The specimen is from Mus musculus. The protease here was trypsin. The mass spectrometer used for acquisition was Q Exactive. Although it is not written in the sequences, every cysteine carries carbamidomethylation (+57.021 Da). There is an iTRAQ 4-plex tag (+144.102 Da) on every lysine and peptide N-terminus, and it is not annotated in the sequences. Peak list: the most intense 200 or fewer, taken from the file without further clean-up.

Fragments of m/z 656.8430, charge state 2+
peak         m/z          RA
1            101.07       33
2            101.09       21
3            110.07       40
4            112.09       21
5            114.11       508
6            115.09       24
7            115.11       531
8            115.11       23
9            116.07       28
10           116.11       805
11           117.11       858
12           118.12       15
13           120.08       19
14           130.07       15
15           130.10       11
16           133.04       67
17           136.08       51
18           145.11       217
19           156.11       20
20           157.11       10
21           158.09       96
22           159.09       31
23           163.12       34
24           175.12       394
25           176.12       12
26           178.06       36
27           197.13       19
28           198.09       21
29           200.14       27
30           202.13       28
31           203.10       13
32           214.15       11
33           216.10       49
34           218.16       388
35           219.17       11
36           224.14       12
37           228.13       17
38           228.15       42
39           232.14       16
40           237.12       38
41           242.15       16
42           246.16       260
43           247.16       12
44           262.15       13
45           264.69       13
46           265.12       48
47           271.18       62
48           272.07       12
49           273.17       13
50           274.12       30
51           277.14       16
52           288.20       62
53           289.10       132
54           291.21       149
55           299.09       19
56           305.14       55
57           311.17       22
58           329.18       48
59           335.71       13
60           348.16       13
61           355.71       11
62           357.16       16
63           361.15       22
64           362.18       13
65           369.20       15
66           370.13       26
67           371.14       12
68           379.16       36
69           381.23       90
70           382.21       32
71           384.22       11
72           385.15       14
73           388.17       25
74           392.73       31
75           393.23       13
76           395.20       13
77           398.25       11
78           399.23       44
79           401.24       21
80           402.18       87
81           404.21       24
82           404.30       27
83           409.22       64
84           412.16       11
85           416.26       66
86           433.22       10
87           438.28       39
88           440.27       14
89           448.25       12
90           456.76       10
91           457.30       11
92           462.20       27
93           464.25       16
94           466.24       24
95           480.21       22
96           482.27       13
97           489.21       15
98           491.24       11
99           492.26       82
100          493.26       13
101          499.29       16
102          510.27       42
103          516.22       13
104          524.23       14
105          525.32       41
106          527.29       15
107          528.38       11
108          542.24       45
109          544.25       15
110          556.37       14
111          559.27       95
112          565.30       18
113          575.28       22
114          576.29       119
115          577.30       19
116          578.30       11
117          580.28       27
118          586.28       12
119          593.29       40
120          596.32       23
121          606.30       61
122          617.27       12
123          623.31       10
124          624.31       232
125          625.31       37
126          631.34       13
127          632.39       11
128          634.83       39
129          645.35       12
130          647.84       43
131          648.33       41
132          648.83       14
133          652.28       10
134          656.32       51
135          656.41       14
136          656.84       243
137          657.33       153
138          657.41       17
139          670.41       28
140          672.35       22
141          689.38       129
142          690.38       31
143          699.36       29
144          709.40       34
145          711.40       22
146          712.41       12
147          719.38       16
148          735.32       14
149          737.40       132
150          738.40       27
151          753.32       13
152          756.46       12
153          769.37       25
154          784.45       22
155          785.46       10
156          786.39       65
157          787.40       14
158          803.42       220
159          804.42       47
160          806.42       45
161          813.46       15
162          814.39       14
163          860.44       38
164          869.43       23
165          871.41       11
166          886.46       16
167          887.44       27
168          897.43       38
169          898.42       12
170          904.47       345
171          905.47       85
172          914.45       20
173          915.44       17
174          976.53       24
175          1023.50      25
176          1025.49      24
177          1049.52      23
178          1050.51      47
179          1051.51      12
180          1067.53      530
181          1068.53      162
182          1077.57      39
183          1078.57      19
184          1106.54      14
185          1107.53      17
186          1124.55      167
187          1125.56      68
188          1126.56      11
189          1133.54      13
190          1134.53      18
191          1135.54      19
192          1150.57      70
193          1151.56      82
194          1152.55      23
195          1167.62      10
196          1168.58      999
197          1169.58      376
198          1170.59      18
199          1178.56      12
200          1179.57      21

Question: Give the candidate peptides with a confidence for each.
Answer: TYTNLCQLR (confident, 99%)

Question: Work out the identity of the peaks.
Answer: 101.07 is immonium Q, 112.09 is immonium R-NH3, 114.11 is reporter, 115.11 is reporter, 115.11 is reporter, 116.11 is reporter, 117.11 is reporter, 118.12 is reporter isotope, 133.04 is immonium C(cam), 136.08 is immonium Y, 145.11 is intact tag, 157.11 is y1-H2O, 158.09 is y1-NH3, 175.12 is y1, 176.12 is y1 isotope, 198.09 is int TN-H2O, 200.14 is int NL-CO, 214.15 is int QL-CO, 216.10 is int TN, 218.16 is a1, 219.17 is a1 isotope, 228.13 is int NL, 237.12 is int YT-CO, 242.15 is int QL, 246.16 is b1, 247.16 is b1 isotope, 265.12 is int YT, 271.18 is y2-NH3, 274.12 is int LC, 288.20 is y2, 289.10 is int CQ, 311.17 is int TNL-H2O, 329.18 is int TNL, 361.15 is int YTN-H2O, 379.16 is int YTN, 381.23 is a2, 388.17 is int NLC, 398.25 is y3-H2O, 399.23 is y3-NH3, 402.18 is int LCQ, 409.22 is b2, 416.26 is y3, 482.27 is a3, 489.21 is int TNLC, 492.26 is b3-H2O, 493.26 is b3-H2O isotope, 510.27 is b3, 516.22 is int NLCQ, 559.27 is y4-NH3, 576.29 is y4, 577.30 is y4 isotope, 578.30 is y4 2nd isotope, 596.32 is a4, 606.30 is b4-H2O, 624.31 is b4, 625.31 is b4 isotope, 647.84 is precursor-H2O^2, 648.33 is precursor-H2O^2 isotope, 648.83 is precursor-H2O^2 2nd isotope, 656.84 is precursor^2, 672.35 is y5-NH3, 689.38 is y5, 690.38 is y5 isotope, 709.40 is a5, 719.38 is b5-H2O, 737.40 is b5, 738.40 is b5 isotope, 786.39 is y6-NH3, 787.40 is y6-NH3 isotope, 803.42 is y6, 804.42 is y6 isotope, 869.43 is a6, 886.46 is y7-H2O, 887.44 is y7-NH3, 897.43 is b6, 898.42 is b6 isotope, 904.47 is y7, 905.47 is y7 isotope, 1025.49 is b7, 1049.52 is y8-H2O, 1050.51 is y8-NH3, 1051.51 is y8-NH3 isotope, 1067.53 is y8, 1068.53 is y8 isotope

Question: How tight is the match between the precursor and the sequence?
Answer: With a calculated m/z of 656.8436, the error comes to -1.0 ppm.